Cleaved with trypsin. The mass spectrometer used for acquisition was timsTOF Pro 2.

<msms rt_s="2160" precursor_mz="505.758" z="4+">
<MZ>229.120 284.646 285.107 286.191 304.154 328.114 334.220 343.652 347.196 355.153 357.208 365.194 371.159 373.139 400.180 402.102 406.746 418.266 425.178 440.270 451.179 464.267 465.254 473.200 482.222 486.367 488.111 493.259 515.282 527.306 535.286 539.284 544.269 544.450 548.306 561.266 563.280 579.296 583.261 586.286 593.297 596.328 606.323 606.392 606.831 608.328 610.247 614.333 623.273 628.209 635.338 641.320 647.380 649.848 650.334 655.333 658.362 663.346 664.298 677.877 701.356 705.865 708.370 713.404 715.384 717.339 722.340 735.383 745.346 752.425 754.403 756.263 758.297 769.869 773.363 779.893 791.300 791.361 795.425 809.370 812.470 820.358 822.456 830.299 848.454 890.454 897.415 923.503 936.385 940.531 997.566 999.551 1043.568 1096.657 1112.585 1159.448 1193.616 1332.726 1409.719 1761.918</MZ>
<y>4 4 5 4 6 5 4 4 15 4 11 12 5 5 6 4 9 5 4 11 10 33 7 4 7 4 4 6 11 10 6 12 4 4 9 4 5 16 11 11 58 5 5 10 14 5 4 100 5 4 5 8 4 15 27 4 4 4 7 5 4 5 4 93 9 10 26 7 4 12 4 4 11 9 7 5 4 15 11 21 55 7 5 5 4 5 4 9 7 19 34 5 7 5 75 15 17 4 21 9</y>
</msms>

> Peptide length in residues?
18 residues in total.

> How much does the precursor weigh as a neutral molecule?
Using (m/z − 1.00728) × 4, the mass is 2019.003 Da.

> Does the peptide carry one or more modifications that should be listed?
None to report.

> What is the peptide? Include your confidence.
HINVEESVDGQVVSSHKR (99%)

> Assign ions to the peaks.
y5 = 614.333, y6 = 713.404, y10 = 1112.585, b5 = 593.297, y7 = 812.470, y9 = 997.566, b4 = 464.267, b6 = 722.340, y13-H2O = 1409.719, b7 = 809.370, y8 = 940.531, y11-H2O = 1193.616, y12++ = 649.848, b7-H2O = 791.361, b3 = 365.194, y6++ = 357.208, y3 = 440.270, y4 = 527.306, y14-H2O++ = 769.869, y7++ = 406.746, y8-NH3 = 923.503, y12-NH3++ = 641.320, int VDGQ = 400.180, y5-H2O = 596.328, y11++ = 606.323, b8-H2O = 890.454, y13-NH3++ = 705.865, int VE = 229.120, y2-NH3 = 286.191

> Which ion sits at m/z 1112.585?
That's y10 at m/z 1112.585, in other words the last 10 residues (DGQVVSSHKR), charge 1+.

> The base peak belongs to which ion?
The peak at m/z 614.333 comes from y5, that is, the last 5 residues (SSHKR), charge 1+.